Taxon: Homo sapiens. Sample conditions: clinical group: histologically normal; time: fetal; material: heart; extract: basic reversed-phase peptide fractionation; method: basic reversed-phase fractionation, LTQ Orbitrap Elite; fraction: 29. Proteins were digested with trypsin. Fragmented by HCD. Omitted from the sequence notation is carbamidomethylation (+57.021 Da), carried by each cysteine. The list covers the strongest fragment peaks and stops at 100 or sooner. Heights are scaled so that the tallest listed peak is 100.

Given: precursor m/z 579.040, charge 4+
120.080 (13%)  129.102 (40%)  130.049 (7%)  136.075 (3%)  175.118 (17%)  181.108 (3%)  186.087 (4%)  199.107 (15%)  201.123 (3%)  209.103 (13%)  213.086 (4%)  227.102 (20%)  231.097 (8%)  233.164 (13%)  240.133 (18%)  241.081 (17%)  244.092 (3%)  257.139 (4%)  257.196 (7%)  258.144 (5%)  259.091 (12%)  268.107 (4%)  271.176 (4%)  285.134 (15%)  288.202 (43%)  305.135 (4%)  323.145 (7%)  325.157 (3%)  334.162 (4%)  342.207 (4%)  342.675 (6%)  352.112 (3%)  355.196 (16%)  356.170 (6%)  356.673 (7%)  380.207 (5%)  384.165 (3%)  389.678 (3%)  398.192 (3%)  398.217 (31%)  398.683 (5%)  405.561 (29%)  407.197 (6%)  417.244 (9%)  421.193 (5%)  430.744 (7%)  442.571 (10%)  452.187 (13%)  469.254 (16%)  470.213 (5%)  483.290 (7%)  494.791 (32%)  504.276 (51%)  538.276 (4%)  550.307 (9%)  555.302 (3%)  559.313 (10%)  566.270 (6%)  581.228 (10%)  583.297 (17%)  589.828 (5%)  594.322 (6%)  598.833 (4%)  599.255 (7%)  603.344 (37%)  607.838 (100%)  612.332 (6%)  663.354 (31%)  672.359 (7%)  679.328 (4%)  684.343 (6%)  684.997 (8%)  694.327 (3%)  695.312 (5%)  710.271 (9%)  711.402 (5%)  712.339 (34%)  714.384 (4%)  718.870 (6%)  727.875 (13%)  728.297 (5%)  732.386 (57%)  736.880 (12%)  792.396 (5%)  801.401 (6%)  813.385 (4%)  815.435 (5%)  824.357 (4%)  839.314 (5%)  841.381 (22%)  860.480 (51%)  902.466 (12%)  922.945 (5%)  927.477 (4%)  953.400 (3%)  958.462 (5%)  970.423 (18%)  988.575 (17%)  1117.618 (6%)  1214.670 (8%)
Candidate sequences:
1. LFHANEEEEPEKKEVSELR | 0.99
PTMs: none; Formula: C100H157N27O36; Share of listed intensity explained: 83%; Bonds covered: 17 of 18; From protein: Neuron navigator 1 (NAV1, Q8NEY1); Precursor neutral mass: 2312.131 Da; Order taken from the database: L1-F2
Assignments: y1 at 175.118, y2 at 288.202, y3 at 417.244, y4 at 504.276, y5 at 603.344, y6 at 732.386, y7 at 860.480, y7++ at 430.744, y8 at 988.575, y8++ at 494.791, y9 at 1117.618, y9++ at 559.313, y10 at 1214.670, y10++ at 607.838, y10+++ at 405.561, y11++ at 672.359, y12++ at 736.880, y13++ at 801.401, y15++ at 922.945, y16++ at 958.462, y17+++ at 684.997, b3 at 398.217, b4 at 469.254, b5 at 583.297, b6 at 712.339, b6++ at 356.673, b7 at 841.381, b7++ at 421.193, b8 at 970.423, y2-NH3 at 271.176, y9-H2O++ at 550.307, y10-H2O++ at 598.833, y11-H2O++ at 663.354, y12-H2O++ at 727.875, y13-H2O++ at 792.396, b3-H2O at 380.207, b5-NH3 at 566.270, b6-H2O at 694.327, b6-NH3 at 695.312, b7-NH3 at 824.357, b8-NH3 at 953.400, a2 at 233.164, a5 at 555.302, a6 at 684.343, a7 at 813.385, int HA-CO at 181.108, int AN at 186.087, int EP-CO at 199.107, int HA at 209.103, int EP at 227.102, int EE-CO at 231.097, int EK-H2O at 240.133, int EE-H2O at 241.081, int NE at 244.092, int FH-CO at 257.139, int KK at 257.196, int EK at 258.144, int EE at 259.091, int FH at 285.134, int HAN at 323.145, int PEK at 355.196, int FHA at 356.170, int HANE at 452.187, int FHAN at 470.213, int PEKK at 483.290, int PEKKE at 612.332, int PEKKEV at 711.402, F immonium at 120.080